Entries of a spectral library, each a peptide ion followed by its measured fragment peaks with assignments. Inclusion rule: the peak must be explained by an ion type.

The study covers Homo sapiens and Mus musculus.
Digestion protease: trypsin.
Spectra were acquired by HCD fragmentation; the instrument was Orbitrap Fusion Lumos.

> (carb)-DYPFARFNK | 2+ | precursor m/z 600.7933
147.113	9	y1
159.040	3	b1
217.133	8	int(PF-CO)
233.128	6	int(YP-CO)
245.128	4	int(PF)
261.123	4	int(YP)
261.156	4	y2
316.165	2	int(PFA)
322.103	9	b2
391.720	2	y6(2+)
408.224	2	y3
419.156	3	b3
431.734	13	y7-NH3(2+)
440.245	100	y7(2+)
513.267	4	y8-NH3(2+)
521.777	34	y8(2+)
564.325	6	y4
592.283	10	parent-NH3(2+)
618.337	4	y5-NH3
635.362	18	y5
733.379	6	int(PFARFN)
765.406	7	y6-NH3
782.430	35	y6
862.460	14	y7-NH3
879.483	97	y7
940.434	2	b7
1037.452	2	b8-NH3
1042.547	2	y8
1054.475	5	b8
1055.474	5	b8 iso1
Reliability: 90%

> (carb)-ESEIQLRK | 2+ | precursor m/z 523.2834
145.060	18	a1
147.112	39	y1
173.055	40	b1
242.077	11	b2-H2O
260.087	14	b2
303.214	15	y2
329.223	13	y5(2+)
371.120	18	b3-H2O
389.130	13	b3
393.744	11	y6(2+)
416.298	20	y3
437.261	33	y7(2+)
514.279	17	parent-H2O(2+)
514.773	58	parent-NH3(2+)
527.330	11	y4-NH3
544.357	72	y4
657.441	53	y5
786.484	30	y6
873.516	100	y7
Reliability: 90%

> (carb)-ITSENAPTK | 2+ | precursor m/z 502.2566
147.113	9	y1
157.097	19	b1
171.076	2	int(TS-H2O)
189.087	2	int(TS)
199.108	2	int(PT)
217.082	2	int(SE)
230.150	2	a2
240.134	5	b2-H2O
248.161	3	y2
258.145	6	b2
327.166	3	b3-H2O
327.203	3	y3-H2O
331.125	2	int(SEN)
345.213	35	y3
402.162	2	int(SENA)
416.250	10	y4
432.172	2	int(TSEN)
493.248	11	parent-H2O(2+)
530.293	15	y5
641.325	3	y6-H2O
659.335	15	y6
728.356	4	y7-H2O
746.367	63	y7
829.404	7	y8-H2O
830.389	3	y8-NH3
847.414	100	y8
857.400	12	b8
Reliability: 85%

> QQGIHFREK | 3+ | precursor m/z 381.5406
147.113	10	y1
239.114	8	b2-H2O
240.098	15	b2-NH3
258.145	6	y2-H2O
273.643	5	b5-H2O(2+)
290.165	18	y4(2+)
296.136	16	b3-H2O
297.120	12	b3-NH3
308.172	7	int(GIH)
349.691	11	y5-H2O(2+)
350.184	12	y5-NH3(2+)
358.696	85	y5(2+)
375.537	15	parent-H2O(3+)
409.220	32	b4-H2O
415.235	10	y6(2+)
432.257	18	y3
443.749	28	y7(2+)
498.757	14	b8(2+)
499.264	50	y8-NH3(2+)
546.279	7	b5-H2O
547.265	4	b5-NH3
561.315	10	y4-H2O
562.299	21	y4-NH3
579.326	100	y4
698.374	3	y5-H2O
699.361	5	y5-NH3
716.384	42	y5
886.488	4	y7
Reliability: 99%